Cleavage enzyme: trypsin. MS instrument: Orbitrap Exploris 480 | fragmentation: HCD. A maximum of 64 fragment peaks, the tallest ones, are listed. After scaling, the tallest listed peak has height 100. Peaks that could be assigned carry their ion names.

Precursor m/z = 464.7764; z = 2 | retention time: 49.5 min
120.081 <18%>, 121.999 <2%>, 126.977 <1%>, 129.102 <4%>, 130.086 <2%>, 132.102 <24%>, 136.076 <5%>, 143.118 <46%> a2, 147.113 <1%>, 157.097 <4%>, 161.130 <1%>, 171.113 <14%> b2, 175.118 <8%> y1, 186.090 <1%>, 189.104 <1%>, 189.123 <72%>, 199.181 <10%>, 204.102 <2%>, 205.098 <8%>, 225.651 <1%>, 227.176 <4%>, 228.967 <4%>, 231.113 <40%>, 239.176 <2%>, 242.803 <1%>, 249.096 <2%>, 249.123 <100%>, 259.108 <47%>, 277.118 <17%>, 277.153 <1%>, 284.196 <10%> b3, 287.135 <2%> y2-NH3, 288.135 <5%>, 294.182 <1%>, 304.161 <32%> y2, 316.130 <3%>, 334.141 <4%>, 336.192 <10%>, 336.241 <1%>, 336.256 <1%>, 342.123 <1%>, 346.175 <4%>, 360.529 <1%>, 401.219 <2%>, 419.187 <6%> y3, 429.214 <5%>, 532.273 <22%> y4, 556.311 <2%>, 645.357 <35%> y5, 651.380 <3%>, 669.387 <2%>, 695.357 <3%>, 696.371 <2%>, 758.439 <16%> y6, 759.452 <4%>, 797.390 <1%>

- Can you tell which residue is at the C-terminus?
  Arginine [R].

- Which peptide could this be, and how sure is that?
  GLILLDER
Assignment confidence: almost certain
Alternatives: -

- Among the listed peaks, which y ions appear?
  y1, y2, y3, y4, y5 and y6.

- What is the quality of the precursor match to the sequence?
  The calculated m/z equals 464.7767; accordingly, the error equals -0.7 ppm.

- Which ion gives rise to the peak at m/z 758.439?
  It is y6 at m/z 758.439: the last 6 residues (ILLDER), charge 1+.

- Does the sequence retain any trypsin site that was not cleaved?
  No site was missed.